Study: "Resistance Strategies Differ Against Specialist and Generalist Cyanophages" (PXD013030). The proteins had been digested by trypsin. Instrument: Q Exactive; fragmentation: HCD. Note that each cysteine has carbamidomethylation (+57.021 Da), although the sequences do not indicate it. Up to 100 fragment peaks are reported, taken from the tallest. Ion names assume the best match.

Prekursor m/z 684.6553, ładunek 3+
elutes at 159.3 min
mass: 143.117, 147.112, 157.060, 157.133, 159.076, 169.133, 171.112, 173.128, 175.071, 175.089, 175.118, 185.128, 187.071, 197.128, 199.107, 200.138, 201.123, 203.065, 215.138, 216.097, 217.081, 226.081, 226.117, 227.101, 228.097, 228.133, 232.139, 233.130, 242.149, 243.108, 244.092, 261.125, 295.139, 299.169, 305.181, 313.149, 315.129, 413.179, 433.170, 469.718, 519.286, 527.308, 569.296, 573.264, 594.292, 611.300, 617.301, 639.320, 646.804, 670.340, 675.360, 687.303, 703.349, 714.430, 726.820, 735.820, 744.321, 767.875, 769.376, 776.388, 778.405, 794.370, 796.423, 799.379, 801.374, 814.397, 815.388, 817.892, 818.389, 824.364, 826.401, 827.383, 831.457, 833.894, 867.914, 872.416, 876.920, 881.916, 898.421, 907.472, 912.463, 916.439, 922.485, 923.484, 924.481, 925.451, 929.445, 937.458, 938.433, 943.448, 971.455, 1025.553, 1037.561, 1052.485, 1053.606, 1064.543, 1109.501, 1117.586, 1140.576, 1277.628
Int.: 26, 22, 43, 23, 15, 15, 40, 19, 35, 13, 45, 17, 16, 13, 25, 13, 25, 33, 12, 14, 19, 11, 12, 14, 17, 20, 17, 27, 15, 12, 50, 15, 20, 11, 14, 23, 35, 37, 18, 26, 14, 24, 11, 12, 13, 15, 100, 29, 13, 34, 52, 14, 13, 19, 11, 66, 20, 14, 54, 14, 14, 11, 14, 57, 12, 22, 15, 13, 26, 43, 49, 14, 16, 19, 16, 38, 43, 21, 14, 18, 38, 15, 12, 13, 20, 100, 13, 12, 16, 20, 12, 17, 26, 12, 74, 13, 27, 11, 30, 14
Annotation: 147.11: y1 | 175.07: a2 | 203.07: b2 | 295.14: PTN-H2O internal | 305.18: y3 | 313.15: PTN internal | 569.30: y5 | 573.26: PTNPY internal | 617.30: y16^3+ | 639.32: y11^2+ | 670.34: y6 | 769.38: y13^2+ | 799.38: y7 | 817.89: y14-NH3^2+ | 818.39: y14-NH3^2+ isotope | 826.40: y14^2+ | 867.91: y15-H2O^2+ | 876.92: y15^2+ | 912.46: y8 | 916.44: y16-H2O^2+ | 925.45: y16^2+ | 1025.55: y9 | 1140.58: y10 | 1277.63: y11
Interpretation: SDPTNPYHDLIETTYGTK
Confidence: 0.99
Modified residues: none
Elemental formula: C90H134N22O33
Monoisotopic mass: 2050.9484 Da
Matched intensity: 34%
Backbone bonds with an ion: 13 of 17
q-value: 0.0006
Neutral mass: 2050.944 Da
Residues the ladder does not order: S1-D2, P6-Y7, T14-Y15, G16-T17